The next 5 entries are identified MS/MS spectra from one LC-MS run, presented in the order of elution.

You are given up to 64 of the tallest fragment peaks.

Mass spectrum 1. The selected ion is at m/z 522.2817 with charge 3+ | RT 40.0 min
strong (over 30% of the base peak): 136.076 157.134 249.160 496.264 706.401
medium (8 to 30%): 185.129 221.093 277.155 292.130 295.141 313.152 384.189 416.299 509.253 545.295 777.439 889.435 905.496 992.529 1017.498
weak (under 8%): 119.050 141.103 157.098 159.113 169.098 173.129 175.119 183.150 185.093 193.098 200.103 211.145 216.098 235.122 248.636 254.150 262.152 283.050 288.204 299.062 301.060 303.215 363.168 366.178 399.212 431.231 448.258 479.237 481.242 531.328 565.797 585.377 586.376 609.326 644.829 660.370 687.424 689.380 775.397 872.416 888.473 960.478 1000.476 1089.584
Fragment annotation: {"y1": 175.12, "y2": 262.15, "y3": 399.21, "y4": 496.26, "y4²⁺": 248.64, "y6": 706.40, "y7": 777.44, "y8": 905.50, "y9": 992.53, "y10": 1089.58, "y10²⁺": 545.30, "y12²⁺": 609.33, "b2": 185.13, "y4-NH3": 479.24, "y6-NH3": 689.38, "y8-NH3": 888.47, "a2": 157.13, "internal-AP-CO": 141.10, "internal-PS-CO": 157.10, "internal-AP": 169.10, "internal-PL-CO": 183.15, "internal-PS": 185.09, "internal-YG-CO": 193.10, "internal-QA": 200.10, "internal-PL": 211.15, "internal-SQ": 216.10, "internal-YG": 221.09, "internal-LY-CO": 249.16, "internal-LY": 277.16, "internal-YGA": 292.13, "internal-PSQ-H2O": 295.14, "internal-PSQ": 313.15, "internal-APSQ": 384.19, "internal-PSQAP": 481.24, "Y immonium": 136.08}
Peptide call: ALYGAPSQAPLPHSR
Conf.: confident, 99%
Monoisotopic mass: 1563.8158 Da
Error: +4.8 ppm
Bonds covered: 11 of 14

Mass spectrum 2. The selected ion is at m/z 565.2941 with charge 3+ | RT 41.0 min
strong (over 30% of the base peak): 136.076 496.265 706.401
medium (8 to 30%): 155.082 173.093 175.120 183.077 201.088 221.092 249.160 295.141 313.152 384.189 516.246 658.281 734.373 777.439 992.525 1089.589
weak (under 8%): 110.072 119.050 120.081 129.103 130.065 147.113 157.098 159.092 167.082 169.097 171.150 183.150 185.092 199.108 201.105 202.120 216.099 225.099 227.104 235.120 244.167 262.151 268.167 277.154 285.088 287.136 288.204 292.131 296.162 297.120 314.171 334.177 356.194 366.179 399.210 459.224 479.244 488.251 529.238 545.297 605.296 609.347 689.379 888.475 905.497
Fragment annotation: {"y1": 175.12, "y2": 262.15, "y3": 399.21, "y4": 496.27, "y5": 609.35, "y6": 706.40, "y7": 777.44, "y8": 905.50, "y9": 992.53, "y10": 1089.59, "y10²⁺": 545.30, "b2": 201.09, "b3": 314.17, "b6": 605.30, "y4-NH3": 479.24, "y6-NH3": 689.38, "y8-NH3": 888.48, "y9-NH3²⁺": 488.25, "b2-H2O": 183.08, "b3-H2O": 296.16, "b4-H2O": 459.22, "b5-H2O": 516.25, "a2": 173.09, "internal-PS-CO": 157.10, "internal-PS-H2O": 167.08, "internal-AP": 169.10, "internal-PS": 185.09, "internal-SQ": 216.10, "internal-YG": 221.09, "internal-HS": 225.10, "internal-PH": 235.12, "internal-LY-CO": 249.16, "internal-LY": 277.15, "internal-SQA": 287.14, "internal-YGA": 292.13, "internal-PSQ-H2O": 295.14, "internal-PSQ": 313.15, "internal-LYG": 334.18, "internal-APSQ": 384.19, "H immonium": 110.07, "Y immonium": 136.08}
Peptide call: Q(+0.98)ALYGAPSQAPLPHSR
Conf.: confident, 99%
Monoisotopic mass: 1692.8584 Da
Error: +1.2 ppm
Bonds covered: 12 of 15

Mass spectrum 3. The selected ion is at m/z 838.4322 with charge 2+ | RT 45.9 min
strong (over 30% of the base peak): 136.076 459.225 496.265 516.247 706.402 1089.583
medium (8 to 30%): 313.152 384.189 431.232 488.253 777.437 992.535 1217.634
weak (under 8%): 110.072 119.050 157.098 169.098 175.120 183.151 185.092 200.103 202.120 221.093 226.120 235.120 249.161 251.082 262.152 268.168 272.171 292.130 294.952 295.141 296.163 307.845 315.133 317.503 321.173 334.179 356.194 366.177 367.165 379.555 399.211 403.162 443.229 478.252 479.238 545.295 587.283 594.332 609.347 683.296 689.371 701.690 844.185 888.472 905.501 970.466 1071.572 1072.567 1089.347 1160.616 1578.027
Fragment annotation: {"y1": 175.12, "y2": 262.15, "y3": 399.21, "y4": 496.27, "y5": 609.35, "y6": 706.40, "y7": 777.44, "y8": 905.50, "y9": 992.54, "y10": 1089.58, "y10²⁺": 545.30, "y11": 1160.62, "y12": 1217.63, "b3": 296.16, "b4": 459.23, "b5": 516.25, "b6": 587.28, "b10": 970.47, "y4-H2O": 478.25, "y4-NH3": 479.24, "y6-NH3": 689.37, "y8-NH3": 888.47, "y9-NH3²⁺": 488.25, "y10-H2O": 1071.57, "y10-NH3": 1072.57, "a3": 268.17, "a4": 431.23, "internal-PS-CO": 157.10, "internal-AP": 169.10, "internal-PS": 185.09, "internal-QA": 200.10, "internal-YG": 221.09, "internal-GAP": 226.12, "internal-PH": 235.12, "internal-YGA": 292.13, "internal-PSQ-H2O": 295.14, "internal-PSQ": 313.15, "internal-LYG": 334.18, "internal-APSQ": 384.19, "H immonium": 110.07, "Y immonium": 136.08}
Peptide call: (-17.03)-QALYGAPSQAPLPHSR
Conf.: confident, 99%
Monoisotopic mass: 1674.8478 Da
Error: +1.2 ppm
Bonds covered: 13 of 15

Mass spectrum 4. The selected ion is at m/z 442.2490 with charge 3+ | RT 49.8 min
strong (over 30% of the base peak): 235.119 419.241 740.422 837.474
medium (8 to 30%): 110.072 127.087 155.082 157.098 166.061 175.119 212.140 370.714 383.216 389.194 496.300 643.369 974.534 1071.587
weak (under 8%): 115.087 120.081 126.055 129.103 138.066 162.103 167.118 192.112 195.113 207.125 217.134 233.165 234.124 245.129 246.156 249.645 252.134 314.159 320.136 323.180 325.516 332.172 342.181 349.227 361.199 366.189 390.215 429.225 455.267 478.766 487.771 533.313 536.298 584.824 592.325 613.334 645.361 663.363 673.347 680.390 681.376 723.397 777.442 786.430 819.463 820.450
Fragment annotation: {"y1": 175.12, "y2": 246.16, "y3": 383.22, "y3²⁺": 192.11, "y4": 496.30, "y5": 643.37, "y6": 740.42, "y6²⁺": 370.71, "y7": 837.47, "y7²⁺": 419.24, "y8": 974.53, "y8²⁺": 487.77, "y9": 1071.59, "y9²⁺": 536.30, "y10²⁺": 584.82, "y10³⁺": 390.22, "y11²⁺": 613.33, "b2": 157.10, "y3-NH3": 366.19, "y6-NH3": 723.40, "y7-NH3": 820.45, "a2": 129.10, "internal-GP-CO": 127.09, "internal-GP": 155.08, "internal-PP-CO": 167.12, "internal-PP": 195.11, "internal-PH-CO": 207.13, "internal-PF-CO": 217.13, "internal-PH": 235.12, "internal-PF": 245.13, "internal-GPP": 252.13, "internal-PPH": 332.17, "internal-PPF": 342.18, "internal-GPPH": 389.19, "internal-PPHP": 429.23, "internal-PPFL": 455.27, "internal-PPFLH": 592.33, "internal-PPFLHA": 663.36, "internal-PPHPPF": 673.35, "H immonium": 110.07, "F immonium": 120.08}
Peptide call: VGPPHPPFLHAR
Conf.: confident, 99%
Monoisotopic mass: 1323.7200 Da
Error: +3.9 ppm
Bonds covered: 11 of 11

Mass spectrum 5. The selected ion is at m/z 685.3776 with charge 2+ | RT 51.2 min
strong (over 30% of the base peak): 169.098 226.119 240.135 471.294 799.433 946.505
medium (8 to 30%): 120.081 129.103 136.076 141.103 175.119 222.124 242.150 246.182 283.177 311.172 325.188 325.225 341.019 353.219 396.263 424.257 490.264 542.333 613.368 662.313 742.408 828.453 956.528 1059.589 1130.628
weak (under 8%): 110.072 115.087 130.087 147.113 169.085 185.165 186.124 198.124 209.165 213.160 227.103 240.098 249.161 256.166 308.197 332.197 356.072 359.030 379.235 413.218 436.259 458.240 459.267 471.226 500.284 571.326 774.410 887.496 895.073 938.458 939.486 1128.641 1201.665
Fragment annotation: {"y1": 147.11, "y2": 246.18, "y4": 471.29, "y5": 542.33, "y6": 613.37, "y7": 742.41, "y8": 799.43, "y9": 946.51, "y10": 1059.59, "y11": 1130.63, "y12": 1201.67, "b2": 169.10, "b3": 240.14, "b4": 311.17, "b5": 424.26, "b6": 571.33, "y1-H2O": 129.10, "y1-NH3": 130.09, "b3-H2O": 222.12, "a2": 141.10, "a4": 283.18, "a5": 396.26, "internal-PQ-CO": 198.12, "internal-PQ": 226.12, "internal-AAL": 256.17, "internal-PQV": 325.19, "internal-ALF": 332.20, "internal-PAAL": 353.22, "F immonium": 120.08}
Peptide call: APAALFGEAAPQVK
Conf.: confident, 99%
Monoisotopic mass: 1368.7402 Da
Error: +0.4 ppm
Bonds covered: 11 of 13

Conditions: Sampled organism(s): Homo sapiens. Which fragmentation method? HCD.